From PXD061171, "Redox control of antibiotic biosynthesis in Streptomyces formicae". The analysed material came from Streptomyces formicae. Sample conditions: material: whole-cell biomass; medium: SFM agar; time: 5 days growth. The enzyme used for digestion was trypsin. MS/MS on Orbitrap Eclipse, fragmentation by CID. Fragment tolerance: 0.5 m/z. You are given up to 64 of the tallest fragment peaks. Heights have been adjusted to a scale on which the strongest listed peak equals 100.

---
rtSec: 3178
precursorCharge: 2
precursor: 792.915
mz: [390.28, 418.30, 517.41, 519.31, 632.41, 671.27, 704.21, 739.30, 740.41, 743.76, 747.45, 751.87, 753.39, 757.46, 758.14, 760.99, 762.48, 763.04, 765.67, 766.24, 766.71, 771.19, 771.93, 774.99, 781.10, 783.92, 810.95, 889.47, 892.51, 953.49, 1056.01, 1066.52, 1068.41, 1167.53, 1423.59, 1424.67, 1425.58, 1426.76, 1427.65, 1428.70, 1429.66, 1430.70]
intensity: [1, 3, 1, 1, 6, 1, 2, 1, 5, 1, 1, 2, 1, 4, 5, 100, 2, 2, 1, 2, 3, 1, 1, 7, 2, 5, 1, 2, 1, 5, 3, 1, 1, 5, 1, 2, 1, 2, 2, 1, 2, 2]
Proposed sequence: [TMTpro]-IVDASM[Oxidation]ESTGVR, probable, 90%
Elemental formula: C59[13C]7H114N16[15N]2O24S
Calculated monoisotopic mass: 1583.8150 Da
Taxon: Streptomyces formicae
Neutral mass: 1583.815 Da
Fragment ions:
- y9, 953.49
- y11, 1167.53
- b1, 418.30
- b3, 632.41
- a5, 762.48
- precursor-H2O²⁺, 783.92